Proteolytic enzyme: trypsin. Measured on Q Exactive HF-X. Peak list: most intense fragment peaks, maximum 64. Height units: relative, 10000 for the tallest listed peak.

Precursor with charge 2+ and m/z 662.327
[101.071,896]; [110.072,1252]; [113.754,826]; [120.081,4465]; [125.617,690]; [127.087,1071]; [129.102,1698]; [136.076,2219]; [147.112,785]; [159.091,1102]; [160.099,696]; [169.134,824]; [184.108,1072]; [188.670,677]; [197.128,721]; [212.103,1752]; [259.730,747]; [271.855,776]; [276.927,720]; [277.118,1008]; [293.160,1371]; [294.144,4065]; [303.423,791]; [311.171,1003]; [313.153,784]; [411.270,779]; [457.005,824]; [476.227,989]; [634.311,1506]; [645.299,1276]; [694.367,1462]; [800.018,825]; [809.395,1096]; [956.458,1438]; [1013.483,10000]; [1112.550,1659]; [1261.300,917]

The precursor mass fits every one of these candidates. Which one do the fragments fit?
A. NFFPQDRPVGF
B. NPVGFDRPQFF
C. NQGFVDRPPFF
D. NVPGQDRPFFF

Option B, NPVGFDRPQFF. Matched b and y ion counts: 1 for A, 8 for B, 1 for C and 4 for D.

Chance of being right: 99%
Annotated peaks: 101.071: immonium Q, 120.081: immonium F, 169.134: int(PV-CO), 184.108: a2, 197.128: int(PV), 212.103: b2, 293.160: b3-H2O, 294.144: b3-NH3, 311.171: b3, 313.153: y2, 476.227: int(GFDR), 694.367: y5, 809.395: y6, 956.458: y7, 1013.483: y8, 1112.550: y9